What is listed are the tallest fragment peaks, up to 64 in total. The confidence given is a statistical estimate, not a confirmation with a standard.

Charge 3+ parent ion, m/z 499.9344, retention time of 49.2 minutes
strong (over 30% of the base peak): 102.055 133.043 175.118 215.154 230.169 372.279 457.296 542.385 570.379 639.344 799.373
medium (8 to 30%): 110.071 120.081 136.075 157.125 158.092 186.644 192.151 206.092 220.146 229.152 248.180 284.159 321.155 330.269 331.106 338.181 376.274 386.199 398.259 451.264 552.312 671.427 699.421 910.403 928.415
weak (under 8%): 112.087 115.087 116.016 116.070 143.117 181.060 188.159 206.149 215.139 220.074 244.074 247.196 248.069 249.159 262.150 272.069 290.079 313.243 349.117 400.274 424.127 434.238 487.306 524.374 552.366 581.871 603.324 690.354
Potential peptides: {"[+229.1629]-K[+42.0106]GLEC[+57.0215]STLYR": "fairly confident, 90%"}
Mods: a TMT 6/10/11-plex tag on the N-terminus, acetylation on K1 and carbamidomethylation on C5
Chemical formula: C62[13C]4H109N16[15N]O20S
Calculated mass: 1496.7860 Da
Explained intensity: 70%
Cleavages seen: 9 of 9
Protein match: Phosphatidylinositol 3-kinase regulatory subunit alpha (Pik3r1, P26450)
Residues: 142-151
Precursor neutral mass: 1496.781 Da
Residues whose order the peaks leave open: none
Assignments: 102.055 is E immonium | 112.087 is R-NH3 immonium | 133.043 is C(cam) immonium | 136.075 is Y immonium | 143.117 is K(ac) immonium | 158.092 is y1-NH3 | 175.118 is y1 | 215.139 is internal TL | 220.074 is internal C[+57.0215]S-CO | 220.146 is b2-H2O(2+) | 229.152 is b2(2+) | 230.169 is whole tag | 248.069 is internal C[+57.0215]S | 272.069 is internal EC[+57.0215]-H2O | 290.079 is internal EC[+57.0215] | 321.155 is y2-NH3 | 331.106 is internal C[+57.0215]ST-H2O | 338.181 is y2 | 349.117 is internal C[+57.0215]ST | 372.279 is a1 | 400.274 is b1 | 434.238 is y3-NH3 | 451.264 is y3 | 457.296 is b2 | 542.385 is a3 | 552.312 is y4 | 552.366 is b3-H2O | 570.379 is b3 | 639.344 is y5 | 671.427 is a4 | 699.421 is b4 | 799.373 is y6 | 910.403 is y7-H2O | 928.415 is y7

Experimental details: Organism: Mus musculus. Sample conditions: material: CD4+ T cell blasts; extract: streptavidin affinity purification; mixed: p110δ-AviTag vs control pull-down, unstimulated vs TCR-stimulated. Protease for the digest: trypsin. Note that the data were acquired on Q Exactive Plus with HCD fragmentation.